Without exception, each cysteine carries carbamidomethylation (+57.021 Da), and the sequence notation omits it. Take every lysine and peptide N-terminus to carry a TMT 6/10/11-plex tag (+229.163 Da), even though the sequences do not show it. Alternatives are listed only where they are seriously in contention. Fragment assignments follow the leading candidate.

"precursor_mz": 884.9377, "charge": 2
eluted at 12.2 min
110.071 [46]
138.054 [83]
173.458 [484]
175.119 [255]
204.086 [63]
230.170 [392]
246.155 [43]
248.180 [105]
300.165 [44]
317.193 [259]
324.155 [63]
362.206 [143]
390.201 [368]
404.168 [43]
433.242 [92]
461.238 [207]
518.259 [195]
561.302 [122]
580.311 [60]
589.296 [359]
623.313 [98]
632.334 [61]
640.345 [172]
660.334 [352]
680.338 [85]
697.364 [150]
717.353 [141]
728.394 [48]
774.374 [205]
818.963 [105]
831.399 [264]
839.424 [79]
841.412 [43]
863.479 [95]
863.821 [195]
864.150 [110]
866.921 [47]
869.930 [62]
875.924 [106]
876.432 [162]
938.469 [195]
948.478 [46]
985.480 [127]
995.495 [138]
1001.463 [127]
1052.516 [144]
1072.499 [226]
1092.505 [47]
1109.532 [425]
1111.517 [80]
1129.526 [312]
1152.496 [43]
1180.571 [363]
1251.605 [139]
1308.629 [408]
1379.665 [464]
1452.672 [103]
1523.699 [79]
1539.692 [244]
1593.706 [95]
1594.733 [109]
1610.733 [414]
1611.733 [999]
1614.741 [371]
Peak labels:
y1+ +R: 175.12
y2+ +A: 246.16
y3+ +A: 317.19
y6+ +PPE: 640.35
y7+ +G: 697.36
y9+ +GS: 841.41
y10+ +P: 938.47
y11+ +G: 995.50
y12+ +G: 1052.52
y13+ +G: 1109.53
y14+ +A: 1180.57
y15+ +A: 1251.61
y16+ +G: 1308.63
y17+ +A: 1379.67
b1+ +C: 390.20
b2+ +A: 461.24
b3+ +G: 518.26
b4+ +A: 589.30
b5+ +A: 660.33
b6+ +G: 717.35
b7+ +G: 774.37
b8+ +G: 831.40
b10+ +PG: 985.48
b11+ +S: 1072.50
b12+ +G: 1129.53
b15+ +PPE: 1452.67
b16+ +A: 1523.70
b17+ +A: 1594.73
y3-NH3+: 300.17
y6-NH3+: 623.31
y7-NH3+: 680.34
y13-NH3+: 1092.51
b12-H2O+: 1111.52
a1+: 362.21
a2+: 433.24
a4+: 561.30
a5+: 632.33
parent-H2O++: 875.92
int PPE: 324.16
cleaved tag: 230.17
parent-H2O++ 13C: 876.43
Sequence: CAGAAGGGPGSGPPEAAR
Match probability: 99%
PTMs: only the fixed ones; Precursor mass error: +4.7 ppm; Cleavages seen: 15 of 17; Source protein: RalBP1-associated Eps domain-containing protein 2 (REPS2, Q8NFH8); Location: 45-62; Observed mass: 1767.861 Da; Order not fixed by the main ion series: P13-E15

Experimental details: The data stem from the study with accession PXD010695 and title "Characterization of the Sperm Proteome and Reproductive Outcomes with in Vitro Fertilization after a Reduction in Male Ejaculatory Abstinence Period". The sample material stems from Homo sapiens. The sample: material: sperm from semen; clinical group: normal. Enzyme used for proteolysis: trypsin. Instrument: Orbitrap Fusion (fragmentation by HCD).